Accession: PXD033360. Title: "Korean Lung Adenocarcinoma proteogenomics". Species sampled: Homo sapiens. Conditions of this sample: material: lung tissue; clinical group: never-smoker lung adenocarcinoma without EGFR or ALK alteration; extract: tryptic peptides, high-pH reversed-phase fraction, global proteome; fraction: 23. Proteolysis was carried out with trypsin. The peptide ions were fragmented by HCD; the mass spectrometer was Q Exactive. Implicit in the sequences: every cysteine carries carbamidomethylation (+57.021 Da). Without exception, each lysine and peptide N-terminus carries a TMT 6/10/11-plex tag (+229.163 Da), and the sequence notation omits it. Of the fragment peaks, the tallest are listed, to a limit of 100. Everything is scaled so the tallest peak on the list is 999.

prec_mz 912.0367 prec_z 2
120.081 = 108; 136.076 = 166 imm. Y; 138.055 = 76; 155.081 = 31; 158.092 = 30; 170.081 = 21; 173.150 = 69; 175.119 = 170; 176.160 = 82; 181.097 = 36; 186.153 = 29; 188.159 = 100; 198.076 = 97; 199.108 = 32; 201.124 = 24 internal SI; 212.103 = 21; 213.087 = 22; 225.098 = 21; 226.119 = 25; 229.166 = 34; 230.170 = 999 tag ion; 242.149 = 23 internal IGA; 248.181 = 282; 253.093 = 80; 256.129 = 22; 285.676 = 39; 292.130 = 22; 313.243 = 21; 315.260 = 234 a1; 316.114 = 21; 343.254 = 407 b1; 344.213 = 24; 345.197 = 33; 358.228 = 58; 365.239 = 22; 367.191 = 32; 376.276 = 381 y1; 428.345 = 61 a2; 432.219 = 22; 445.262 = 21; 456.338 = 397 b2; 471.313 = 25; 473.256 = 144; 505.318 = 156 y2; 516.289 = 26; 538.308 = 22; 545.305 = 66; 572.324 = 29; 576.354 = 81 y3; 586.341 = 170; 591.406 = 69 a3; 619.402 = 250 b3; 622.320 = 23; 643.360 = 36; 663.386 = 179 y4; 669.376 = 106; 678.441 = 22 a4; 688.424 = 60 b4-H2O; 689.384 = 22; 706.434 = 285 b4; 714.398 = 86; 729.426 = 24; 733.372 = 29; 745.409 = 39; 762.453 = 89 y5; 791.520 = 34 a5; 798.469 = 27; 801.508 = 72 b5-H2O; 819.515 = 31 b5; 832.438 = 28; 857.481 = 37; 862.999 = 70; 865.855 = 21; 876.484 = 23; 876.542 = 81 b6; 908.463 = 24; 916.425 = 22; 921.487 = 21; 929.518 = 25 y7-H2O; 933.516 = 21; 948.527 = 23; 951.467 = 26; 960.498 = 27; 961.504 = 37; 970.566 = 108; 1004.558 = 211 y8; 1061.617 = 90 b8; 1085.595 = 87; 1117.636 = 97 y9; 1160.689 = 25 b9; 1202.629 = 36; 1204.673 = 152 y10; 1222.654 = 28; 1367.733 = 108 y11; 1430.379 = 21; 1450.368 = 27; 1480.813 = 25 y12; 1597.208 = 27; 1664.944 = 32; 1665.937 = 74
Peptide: LLYSIGANVSAEK
ID confidence: 99%
Modifications: only the fixed ones | Cleavages seen: 11 of 12 | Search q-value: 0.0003 | Protein: von Willebrand factor A domain-containing protein 8 (VWA8, A3KMH1) | Precursor neutral mass: 1822.059 Da | Order taken from the database: A7-N8